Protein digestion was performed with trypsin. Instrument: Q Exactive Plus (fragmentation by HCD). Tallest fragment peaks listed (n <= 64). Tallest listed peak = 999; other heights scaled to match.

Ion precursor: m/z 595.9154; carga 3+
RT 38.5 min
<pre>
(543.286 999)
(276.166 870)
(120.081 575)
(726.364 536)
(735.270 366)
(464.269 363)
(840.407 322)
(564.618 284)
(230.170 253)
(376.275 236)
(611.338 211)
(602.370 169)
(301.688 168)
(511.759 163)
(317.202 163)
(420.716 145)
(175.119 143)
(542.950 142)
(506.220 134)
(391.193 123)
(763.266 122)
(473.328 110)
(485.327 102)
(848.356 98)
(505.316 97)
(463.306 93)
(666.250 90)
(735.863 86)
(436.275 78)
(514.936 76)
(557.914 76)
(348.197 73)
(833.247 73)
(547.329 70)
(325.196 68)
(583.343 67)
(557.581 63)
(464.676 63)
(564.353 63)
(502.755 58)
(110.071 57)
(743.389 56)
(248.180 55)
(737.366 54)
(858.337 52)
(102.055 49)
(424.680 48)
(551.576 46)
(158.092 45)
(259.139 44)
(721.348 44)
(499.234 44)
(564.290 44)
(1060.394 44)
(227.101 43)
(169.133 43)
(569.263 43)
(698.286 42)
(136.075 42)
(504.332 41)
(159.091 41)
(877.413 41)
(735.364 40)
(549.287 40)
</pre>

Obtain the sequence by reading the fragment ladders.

The neutral mass calculated from the precursor m/z 595.9154 and charge 3+ is 1784.724 Da.

y series, read from the C-terminus, beginning at water plus a proton (19.018):
y1 175.119: +156.101 = R
y2 276.166: +101.047 = T
y3 391.193: +115.027 = D
y4 506.220: +115.027 = D
y5 666.250: +160.030 = C(+57.02)
y6 833.247: +166.997 = S(+79.97)
End of the y ladder to MH+: 952.48 = a stretch that the mass alone does not identify

From a start of one proton (1.007), the b ions read from the N-terminal end:
b1 317.202: +316.195 = S with the terminal +229.16
b2 464.269: +147.067 = F
b3 611.338: +147.069 = F
b4 726.364: +115.026 = D
b5 840.407: +114.043 = N

Joining the ladders at b 840.407 and y 833.247: 113.08 = L/I

Result: (tmt)-SFFDNIS(ph)C(cam)DDTR, 1784.728 Da (calculated). Note that the steps do not separate L from I.

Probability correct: 99%
Peak labels:
m/z 120.081: immonium F
m/z 158.092: y1-NH3
m/z 175.119: y1
m/z 230.170: whole tag
m/z 259.139: y2-NH3
m/z 276.166: y2
m/z 317.202: b1
m/z 391.193: y3
m/z 424.680: y7-H3PO4²⁺
m/z 436.275: a2
m/z 464.269: b2
m/z 506.220: y4
m/z 583.343: a3
m/z 611.338: b3
m/z 666.250: y5
m/z 726.364: b4
m/z 735.270: y11²⁺
m/z 833.247: y6
m/z 840.407: b5
m/z 848.356: y7-H3PO4